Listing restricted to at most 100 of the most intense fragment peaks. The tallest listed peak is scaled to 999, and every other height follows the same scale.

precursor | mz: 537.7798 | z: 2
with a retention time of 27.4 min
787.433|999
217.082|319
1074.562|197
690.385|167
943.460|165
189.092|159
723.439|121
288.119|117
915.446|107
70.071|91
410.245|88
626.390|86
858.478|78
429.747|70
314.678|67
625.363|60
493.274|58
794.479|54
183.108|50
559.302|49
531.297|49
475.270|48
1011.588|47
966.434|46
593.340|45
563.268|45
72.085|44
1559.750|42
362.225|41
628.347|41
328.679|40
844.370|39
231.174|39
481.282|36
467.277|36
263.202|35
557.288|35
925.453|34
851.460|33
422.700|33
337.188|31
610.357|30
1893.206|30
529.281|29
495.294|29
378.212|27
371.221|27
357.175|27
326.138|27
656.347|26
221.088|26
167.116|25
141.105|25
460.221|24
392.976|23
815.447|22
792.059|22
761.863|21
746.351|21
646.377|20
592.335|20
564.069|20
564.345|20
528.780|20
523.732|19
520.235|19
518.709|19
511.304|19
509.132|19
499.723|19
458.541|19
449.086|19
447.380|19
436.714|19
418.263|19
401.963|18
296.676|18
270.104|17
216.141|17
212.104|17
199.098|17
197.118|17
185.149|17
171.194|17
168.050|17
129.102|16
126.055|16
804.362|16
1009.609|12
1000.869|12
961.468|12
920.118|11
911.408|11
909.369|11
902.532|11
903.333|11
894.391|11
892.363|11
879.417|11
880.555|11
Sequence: SEAPPSKM(+15.99)VL - almost certain
Modifications: oxidation on M8
Chemical formula: C46H79N11O16S
Theoretical neutral mass: 1073.5427 Da
Precursor error: +2.2 ppm
Annotation:
ion	m/z
b2	217.082
y2	231.174
b3-18	270.104
b3	288.119
y6-17^2+	337.188
y3	378.212
internal PPSK	410.245
b8^2+	422.700
y8^2+	429.747
internal PSKM(+15.99)	460.221
p-18^2+	528.780
y5	593.340
y6-64	626.390
internal PPSKM(+15.99)V	656.347
y6	690.385
y7-64	723.439
y7	787.433
y8-64	794.479
y8	858.478
b9-18	925.453
b9	943.460
p	1074.562

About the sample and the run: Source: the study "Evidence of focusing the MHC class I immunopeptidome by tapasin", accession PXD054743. Organism(s): Homo sapiens. Experimental condition: strain: LCL 721.220; material: B-lymphoblast cell line; genotype: HLA-B*44:05 with tapasin; extract: MHC class I immunoaffinity purified peptides, acid eluted; fraction: 4. Peptides analyzed as is, no protease digest. Mass spectrometer: TripleTOF 5600.